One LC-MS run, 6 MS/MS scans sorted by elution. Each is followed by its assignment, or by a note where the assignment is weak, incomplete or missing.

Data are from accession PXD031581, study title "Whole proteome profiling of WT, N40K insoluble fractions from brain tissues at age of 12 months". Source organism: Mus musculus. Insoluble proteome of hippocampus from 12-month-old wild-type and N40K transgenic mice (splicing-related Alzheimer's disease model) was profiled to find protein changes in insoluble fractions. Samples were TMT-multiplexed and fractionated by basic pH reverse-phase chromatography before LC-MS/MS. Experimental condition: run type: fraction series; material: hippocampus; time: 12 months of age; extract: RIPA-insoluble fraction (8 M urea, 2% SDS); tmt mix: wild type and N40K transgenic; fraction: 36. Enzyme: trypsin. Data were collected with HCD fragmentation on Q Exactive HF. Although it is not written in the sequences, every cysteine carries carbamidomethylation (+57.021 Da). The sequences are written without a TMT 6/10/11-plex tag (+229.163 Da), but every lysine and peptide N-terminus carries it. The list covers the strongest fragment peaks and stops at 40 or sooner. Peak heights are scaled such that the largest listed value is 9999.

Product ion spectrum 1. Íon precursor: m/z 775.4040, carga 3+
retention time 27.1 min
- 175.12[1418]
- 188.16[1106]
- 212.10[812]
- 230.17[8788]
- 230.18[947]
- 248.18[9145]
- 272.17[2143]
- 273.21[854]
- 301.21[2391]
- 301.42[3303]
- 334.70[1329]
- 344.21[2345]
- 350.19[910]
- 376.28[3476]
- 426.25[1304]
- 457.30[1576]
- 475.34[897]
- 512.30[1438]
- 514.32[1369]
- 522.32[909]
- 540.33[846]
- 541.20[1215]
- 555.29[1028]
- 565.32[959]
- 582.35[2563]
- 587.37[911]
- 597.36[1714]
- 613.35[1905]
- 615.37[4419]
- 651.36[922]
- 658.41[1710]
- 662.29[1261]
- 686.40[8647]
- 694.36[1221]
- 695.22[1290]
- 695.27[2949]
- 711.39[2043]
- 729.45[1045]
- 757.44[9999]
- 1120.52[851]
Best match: unknown

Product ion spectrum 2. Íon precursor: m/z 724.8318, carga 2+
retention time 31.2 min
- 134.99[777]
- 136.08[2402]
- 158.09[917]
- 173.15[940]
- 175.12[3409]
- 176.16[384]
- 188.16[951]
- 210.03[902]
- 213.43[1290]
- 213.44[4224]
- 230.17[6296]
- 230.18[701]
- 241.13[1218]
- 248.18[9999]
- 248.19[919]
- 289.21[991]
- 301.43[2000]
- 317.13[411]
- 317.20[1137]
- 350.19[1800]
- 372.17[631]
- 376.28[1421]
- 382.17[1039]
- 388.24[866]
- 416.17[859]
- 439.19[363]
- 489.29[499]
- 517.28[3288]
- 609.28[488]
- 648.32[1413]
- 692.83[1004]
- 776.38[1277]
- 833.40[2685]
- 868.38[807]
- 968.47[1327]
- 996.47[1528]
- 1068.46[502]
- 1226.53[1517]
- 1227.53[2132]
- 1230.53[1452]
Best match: SAEMQGYMM(+15.99)R
Reliability: low
Close rivals: SAEMQGYM(+15.99)MR (low)
Protein match: Ras/Rap GTPase-activating protein SynGAP (Syngap1, F6SEU4); Organism: Mus musculus
What each peak is (top candidate): 175.12 y1; 317.20 b1; 388.24 b2; 517.28 b3; 648.32 b4; 776.38 b5; 833.40 b6; 996.47 b7; 158.09 y1-NH3; 609.28 y5-CH4SO; 868.38 y7-CH4SO; 1068.46 y9-CH4SO; 289.21 a1; 489.29 a3; 968.47 a7; 692.83 prec-CH4SO²⁺; 317.13 internal-MQG; 136.08 immonium Y; 230.17 intact tag

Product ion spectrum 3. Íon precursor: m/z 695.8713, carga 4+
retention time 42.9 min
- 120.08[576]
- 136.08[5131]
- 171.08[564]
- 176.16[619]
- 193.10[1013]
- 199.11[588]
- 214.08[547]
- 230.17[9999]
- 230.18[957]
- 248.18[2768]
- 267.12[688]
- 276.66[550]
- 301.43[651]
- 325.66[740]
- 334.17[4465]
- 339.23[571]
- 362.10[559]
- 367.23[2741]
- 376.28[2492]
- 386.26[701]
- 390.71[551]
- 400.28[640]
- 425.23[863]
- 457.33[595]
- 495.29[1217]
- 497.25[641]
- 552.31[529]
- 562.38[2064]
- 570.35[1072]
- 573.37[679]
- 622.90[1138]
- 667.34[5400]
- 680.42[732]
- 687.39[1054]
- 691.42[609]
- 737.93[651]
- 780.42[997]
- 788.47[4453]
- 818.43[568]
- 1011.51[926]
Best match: HQGDLSSGYMDDVKPESVK as its M+1 isotope
Reliability: high
Matched intensity: 81%; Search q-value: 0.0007; Protein match: TRAF-type zinc finger domain-containing protein 1 (Trafd1, Q3UDK1); Organism: Mus musculus
What each peak is: 376.28 y1; 562.38 y3; 691.42 y4; 788.47 y5; 573.37 y6²⁺; 622.90 y7²⁺; 680.42 y8²⁺; 737.93 y9²⁺; 367.23 b1; 495.29 b2; 552.31 b3; 276.66 b3²⁺; 667.34 b4; 334.17 b4²⁺; 780.42 b5; 390.71 b5²⁺; 1011.51 b8; 457.33 y2-H2O; 325.66 b4-NH3²⁺; 425.23 b6-H2O²⁺; 497.25 b8-H2O²⁺; 339.23 a1; 362.10 internal-MDD; 687.39 internal-DDVK; 136.08 immonium Y; 230.17 intact tag

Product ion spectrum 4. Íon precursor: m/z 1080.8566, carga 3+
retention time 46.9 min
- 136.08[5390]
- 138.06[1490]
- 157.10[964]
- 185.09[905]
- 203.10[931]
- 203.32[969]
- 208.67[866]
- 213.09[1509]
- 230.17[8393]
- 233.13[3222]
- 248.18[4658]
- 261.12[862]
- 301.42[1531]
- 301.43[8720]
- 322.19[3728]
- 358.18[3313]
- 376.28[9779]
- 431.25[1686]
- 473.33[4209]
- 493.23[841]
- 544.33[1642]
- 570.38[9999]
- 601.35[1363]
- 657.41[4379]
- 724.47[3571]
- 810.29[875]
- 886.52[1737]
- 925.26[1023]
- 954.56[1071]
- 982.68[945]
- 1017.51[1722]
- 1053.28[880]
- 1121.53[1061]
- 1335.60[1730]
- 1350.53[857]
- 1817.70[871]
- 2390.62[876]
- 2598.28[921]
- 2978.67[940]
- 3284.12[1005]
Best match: GGSLGCQTETDPDTQSPPYMGATSPPK as its M+3 isotope
Reliability: fairly high
Matched intensity: 60%; Protein match: Protein piccolo (Pclo, Q9QYX7); Organism: Mus musculus
What each peak is: 376.28 y1; 473.33 y2; 570.38 y3; 657.41 y4; 886.52 y7; 431.25 b3; 544.33 b4; 601.35 b5; 1335.60 b11; 157.10 internal-SP-CO; 185.09 internal-SP; 213.09 internal-DP; 233.13 internal-PY-CO; 261.12 internal-PY; 358.18 internal-PPY; 136.08 immonium Y; 230.17 intact tag

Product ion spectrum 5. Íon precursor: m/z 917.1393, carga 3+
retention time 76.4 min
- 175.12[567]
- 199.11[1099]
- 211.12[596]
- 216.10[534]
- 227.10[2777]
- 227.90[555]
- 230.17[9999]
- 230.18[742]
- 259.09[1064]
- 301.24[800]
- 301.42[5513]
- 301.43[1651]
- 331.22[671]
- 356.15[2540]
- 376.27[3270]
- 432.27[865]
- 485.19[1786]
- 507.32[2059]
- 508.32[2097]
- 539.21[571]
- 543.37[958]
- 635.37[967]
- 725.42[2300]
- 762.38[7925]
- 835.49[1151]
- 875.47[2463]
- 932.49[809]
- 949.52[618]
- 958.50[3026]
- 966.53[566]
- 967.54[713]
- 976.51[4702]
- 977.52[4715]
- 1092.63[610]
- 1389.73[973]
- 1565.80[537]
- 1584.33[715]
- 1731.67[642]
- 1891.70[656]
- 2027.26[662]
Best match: TTTNDLTHAPEEEIMSLQMK as its M+2 isotope
Reliability: high
Matched intensity: 66%; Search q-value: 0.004; Protein match: Neuroligin-1 (Nlgn1, Q99K10); Organism: Mus musculus
What each peak is: 376.27 y1; 507.32 y2; 635.37 y3; 835.49 y5; 966.53 y6; 331.22 b1; 432.27 b2; 762.38 b5; 875.47 b6; 976.51 b7; 958.50 b7-H2O; 356.15 internal-PEE; 485.19 internal-PEEE; 230.17 intact tag; 508.32 y2 iso1; 967.54 y6 iso1; 977.52 b7 iso1

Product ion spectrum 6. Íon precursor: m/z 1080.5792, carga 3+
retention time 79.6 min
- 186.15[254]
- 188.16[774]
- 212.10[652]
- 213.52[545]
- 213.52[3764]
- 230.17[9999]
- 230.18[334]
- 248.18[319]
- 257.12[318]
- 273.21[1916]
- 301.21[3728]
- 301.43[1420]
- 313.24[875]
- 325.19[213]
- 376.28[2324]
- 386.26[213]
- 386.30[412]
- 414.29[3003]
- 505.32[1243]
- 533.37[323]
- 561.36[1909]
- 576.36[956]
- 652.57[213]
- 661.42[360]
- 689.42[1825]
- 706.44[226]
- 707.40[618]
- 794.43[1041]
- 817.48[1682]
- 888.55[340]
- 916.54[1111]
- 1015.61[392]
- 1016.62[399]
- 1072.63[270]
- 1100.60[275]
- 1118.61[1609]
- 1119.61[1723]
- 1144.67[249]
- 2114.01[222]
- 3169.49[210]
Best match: ALFQQVVGACKPCSDPNLSMAEK as its M+2 isotope
Reliability: high
Matched intensity: 80%; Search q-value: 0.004; Protein match: Dedicator of cytokinesis protein 3 (Dock3, Q8CIQ7); Organism: Mus musculus
What each peak is: 376.28 y1; 505.32 y2; 576.36 y3; 707.40 y4; 794.43 y5; 1118.61 y8; 301.21 b1; 414.29 b2; 561.36 b3; 689.42 b4; 817.48 b5; 916.54 b6; 1015.61 b7; 1072.63 b8; 1100.60 y8-H2O; 273.21 a1; 386.30 a2; 533.37 a3; 661.42 a4; 888.55 a6; 212.10 internal-PN; 257.12 internal-QQ; 325.19 internal-PNL; 230.17 intact tag; 1016.62 b7 iso1; 1119.61 y8 iso1